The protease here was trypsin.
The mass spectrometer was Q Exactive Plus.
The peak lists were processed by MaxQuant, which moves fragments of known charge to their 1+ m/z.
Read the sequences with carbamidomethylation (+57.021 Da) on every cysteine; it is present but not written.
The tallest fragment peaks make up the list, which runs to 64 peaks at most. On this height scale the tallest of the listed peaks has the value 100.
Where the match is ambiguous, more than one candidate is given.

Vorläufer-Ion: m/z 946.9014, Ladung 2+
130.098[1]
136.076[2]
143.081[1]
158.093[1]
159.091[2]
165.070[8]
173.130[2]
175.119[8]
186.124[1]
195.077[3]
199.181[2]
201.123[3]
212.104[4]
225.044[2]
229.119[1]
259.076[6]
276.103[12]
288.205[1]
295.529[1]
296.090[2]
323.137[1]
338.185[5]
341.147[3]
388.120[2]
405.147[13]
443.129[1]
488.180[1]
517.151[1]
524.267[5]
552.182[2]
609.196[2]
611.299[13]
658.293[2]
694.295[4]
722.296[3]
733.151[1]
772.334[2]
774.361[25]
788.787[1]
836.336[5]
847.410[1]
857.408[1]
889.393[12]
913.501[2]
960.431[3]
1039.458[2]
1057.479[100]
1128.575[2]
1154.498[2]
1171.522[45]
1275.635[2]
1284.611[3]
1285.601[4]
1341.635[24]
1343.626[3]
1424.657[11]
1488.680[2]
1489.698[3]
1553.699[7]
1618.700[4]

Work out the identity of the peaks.
175.119 [y1 +R] | 338.185 [y2 +Y] | 524.267 [y3 +W] | 611.299 [y4 +S] | 774.361 [y5 +Y] | 889.393 [y6 +D] | 960.431 [y7 +A] | 1057.479 [y8 +P] | 1171.522 [y9 +N] | 1284.611 [y10 +L] | 1341.635 [y11 +G] | 1488.680 [y12 +M[Oxidation]] | 276.103 [b2 +M[Oxidation]Q] | 405.147 [b3 +E] | 552.182 [b4 +M[Oxidation]] | 609.196 [b5 +G] | 722.296 [b6 +L] | 836.336 [b7 +N] | 158.093 [y1-NH3] | 1039.458 [y8-H2O] | 1154.498 [y9-NH3] | 1424.657 [y12-CH4SO] | 1553.699 [y13-CH4SO] | 212.104 [b2-CH4SO] | 259.076 [b2-NH3] | 341.147 [b3-CH4SO] | 388.120 [b3-NH3] | 488.180 [b4-CH4SO] | 658.293 [b6-CH4SO] | 772.334 [b7-CH4SO] | 694.295 [a6] | 136.076 [imm(Y)] | 159.091 [imm(W)] | 1285.601 [y10 iso1] | 1489.698 [y12 iso1]

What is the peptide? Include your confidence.
M[Oxidation]QEM[Oxidation]GLNPADYSWYR
Posterior probability: 99%

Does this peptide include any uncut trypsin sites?
Zero missed sites.

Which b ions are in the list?
b2, b3, b4, b5, b6 and b7.

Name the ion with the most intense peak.
The peak at m/z 1057.479 is the ion y8, which here means the last 8 residues (PADYSWYR), charge 1+.

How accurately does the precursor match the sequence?
With a calculated m/z of 946.9007, the error comes to +0.7 ppm.